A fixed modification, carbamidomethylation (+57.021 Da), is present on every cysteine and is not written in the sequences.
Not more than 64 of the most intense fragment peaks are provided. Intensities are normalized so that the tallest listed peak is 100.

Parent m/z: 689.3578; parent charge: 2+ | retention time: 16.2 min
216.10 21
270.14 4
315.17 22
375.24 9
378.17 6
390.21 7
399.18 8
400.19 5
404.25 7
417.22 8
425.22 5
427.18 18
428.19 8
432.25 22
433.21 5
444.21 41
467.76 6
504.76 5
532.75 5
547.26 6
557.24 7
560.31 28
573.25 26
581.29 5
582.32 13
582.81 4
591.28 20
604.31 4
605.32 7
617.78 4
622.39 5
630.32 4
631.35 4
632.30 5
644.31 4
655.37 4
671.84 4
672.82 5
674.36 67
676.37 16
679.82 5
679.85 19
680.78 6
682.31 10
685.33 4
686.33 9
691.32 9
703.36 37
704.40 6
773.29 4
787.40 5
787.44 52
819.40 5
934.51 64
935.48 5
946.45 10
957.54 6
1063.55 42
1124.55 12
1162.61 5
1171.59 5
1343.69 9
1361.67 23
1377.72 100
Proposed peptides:
#1 TNVEFLNQGISR - 99%
Modifications: none
Calculated mass: 1376.7048 Da
Share of listed intensity explained: 47%
Bond coverage: 8 of 11
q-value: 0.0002
Neutral mass: 1376.701 Da
Termini: one end was not made by the enzyme
Residues whose order the peaks leave open: T1-N2, I10-R12
Interpreted peaks: b2 = 216.10 | b3 = 315.17 | y3 = 375.24 | b4-NH3 = 427.18 | y4 = 432.25 | b4 = 444.21 | y8++ = 467.76 | y5 = 560.31 | b5 = 591.28 | y11-NH3++ = 630.32 | y6 = 674.36 | y7 = 787.44 | y8 = 934.51 | b8 = 946.45 | y9 = 1063.55 | y10 = 1162.61

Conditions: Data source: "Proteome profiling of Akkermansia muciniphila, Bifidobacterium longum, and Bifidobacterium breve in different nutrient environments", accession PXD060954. The sample derives from Akkermansia muciniphila ATCC BAA-835. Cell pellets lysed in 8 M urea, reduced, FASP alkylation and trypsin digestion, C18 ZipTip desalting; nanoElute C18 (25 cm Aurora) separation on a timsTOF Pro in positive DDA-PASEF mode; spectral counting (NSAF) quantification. Recorded for this sample: strain: ATCC BAA-835; treatment: monoculture; medium: BHI base medium; material: cell pellet; time: 24 h. Peptides were generated by digestion with trypsin. Recorded on timsTOF Pro.